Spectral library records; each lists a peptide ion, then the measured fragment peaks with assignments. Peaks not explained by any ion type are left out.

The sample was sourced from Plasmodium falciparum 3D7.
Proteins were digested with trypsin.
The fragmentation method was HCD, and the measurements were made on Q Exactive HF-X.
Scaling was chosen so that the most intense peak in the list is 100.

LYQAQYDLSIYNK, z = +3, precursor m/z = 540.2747
[129.102, 37%] [y(1)-H2O]
[136.076, 100%] [imm(Y)]
[147.113, 17%] [y(1)]
[173.129, 19%] [int. LS-CO]
[200.104, 12%] [int. QA]
[201.124, 16%] [int. LS]
[249.160, 25%] [a(2)]
[261.157, 26%] [y(2)]
[277.155, 11%] [b(2)]
[328.162, 6%] [int. QAQ]
[363.166, 4%] [int. YQA]
[405.213, 21%] [b(3)]
[424.220, 36%] [y(3)]
[476.252, 12%] [b(4)]
[537.305, 15%] [y(4)]
[604.313, 8%] [b(5)]
[624.335, 34%] [y(5)]
[737.422, 11%] [y(6)]
[852.444, 8%] [y(7)]
[882.405, 5%] [b(7)]
[1015.507, 4%] [y(8)]
Estimated confidence: 0.99

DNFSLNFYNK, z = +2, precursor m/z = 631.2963
[87.056, 15%] [imm(N)]
[88.040, 15%] [a(1)]
[120.082, 97%] [imm(F)]
[129.103, 100%] [y(1)-H2O]
[202.083, 50%] [a(2)]
[230.078, 76%] [b(2)]
[424.217, 15%] [y(3)]
[571.294, 11%] [y(4)]
[798.413, 13%] [y(6)]
[885.440, 24%] [y(7)]
Estimated confidence: 0.99

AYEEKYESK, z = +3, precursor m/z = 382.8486
[84.045, 4%] [imm(E-H2O)]
[84.082, 44%] [imm(K-NH3)]
[101.107, 6%] [imm(K)]
[129.103, 64%] [y(1)-H2O]
[130.087, 20%] [y(1)-NH3]
[136.076, 100%] [imm(Y)]
[147.113, 36%] [y(1)]
[207.114, 36%] [a(2)]
[234.146, 18%] [y(2)]
[447.716, 13%] [y(7)-H2O++]
[448.208, 3%] [y(7)-NH3++]
[526.251, 10%] [y(4)]
[637.314, 2%] [y(5)-NH3]
[654.346, 5%] [y(5)]
[783.390, 6%] [y(6)]
[912.432, 4%] [y(7)]
Estimated confidence: 0.99

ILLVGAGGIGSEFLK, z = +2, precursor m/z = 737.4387
[120.081, 29%] [imm(F)]
[129.103, 32%] [y(1)-H2O]
[199.181, 49%] [a(2)]
[227.176, 100%] [b(2)]
[340.260, 37%] [b(3)]
[341.221, 4%] [int. LVGA]
[407.267, 7%] [y(3)]
[623.338, 4%] [y(5)]
[680.361, 19%] [y(6)]
[793.446, 3%] [y(7)]
[850.462, 6%] [y(8)]
[907.491, 22%] [y(9)]
[978.533, 11%] [y(10)]
[1035.548, 58%] [y(11)]
[1134.621, 25%] [y(12)]
[1247.684, 9%] [y(13)]
Estimated confidence: 0.99